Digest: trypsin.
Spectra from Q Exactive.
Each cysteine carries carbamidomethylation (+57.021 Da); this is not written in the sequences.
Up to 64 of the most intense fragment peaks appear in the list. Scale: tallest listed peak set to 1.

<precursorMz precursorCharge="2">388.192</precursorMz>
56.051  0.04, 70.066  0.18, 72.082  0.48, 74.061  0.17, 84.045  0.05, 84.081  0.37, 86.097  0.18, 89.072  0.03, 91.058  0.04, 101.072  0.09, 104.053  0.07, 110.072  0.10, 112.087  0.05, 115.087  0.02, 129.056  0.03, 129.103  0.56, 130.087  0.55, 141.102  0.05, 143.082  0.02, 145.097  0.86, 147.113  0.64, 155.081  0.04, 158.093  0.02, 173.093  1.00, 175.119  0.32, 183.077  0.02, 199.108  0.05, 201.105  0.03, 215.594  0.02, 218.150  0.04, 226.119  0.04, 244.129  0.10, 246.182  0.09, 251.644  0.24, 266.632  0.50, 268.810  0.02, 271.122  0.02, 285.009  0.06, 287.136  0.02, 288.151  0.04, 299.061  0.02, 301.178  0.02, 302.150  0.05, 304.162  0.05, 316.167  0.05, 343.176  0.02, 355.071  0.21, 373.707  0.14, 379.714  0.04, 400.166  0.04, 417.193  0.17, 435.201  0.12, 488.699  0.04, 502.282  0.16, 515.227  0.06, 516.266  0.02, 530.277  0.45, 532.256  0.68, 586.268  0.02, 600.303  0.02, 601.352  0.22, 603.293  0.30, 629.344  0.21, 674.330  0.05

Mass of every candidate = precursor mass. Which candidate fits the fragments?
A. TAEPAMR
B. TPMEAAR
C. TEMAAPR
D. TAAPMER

TAAPMER, labeled D. Tally of matched b and y ions: 5 for A, 3 for B, 2 for C and 10 for D.

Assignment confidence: 0.99
Ion assignments:
Imm-P 70.066
a1 74.061
Imm-E-H2O 84.045
Imm-M 104.053
Imm-R-NH3 112.087
internal AA-CO 115.087
internal AA 143.082
a2 145.097
b2-H2O 155.081
y1-NH3 158.093
b2 173.093
y1 175.119
b3-H2O 226.119
b3 244.129
y4²⁺ 266.632
y2-NH3 287.136
y5²⁺ 302.150
y2 304.162
y3-H2O 417.193
y3 435.201
y4-NH3 515.227
y4 532.256
y5-NH3 586.268
y5 603.293
y6 674.330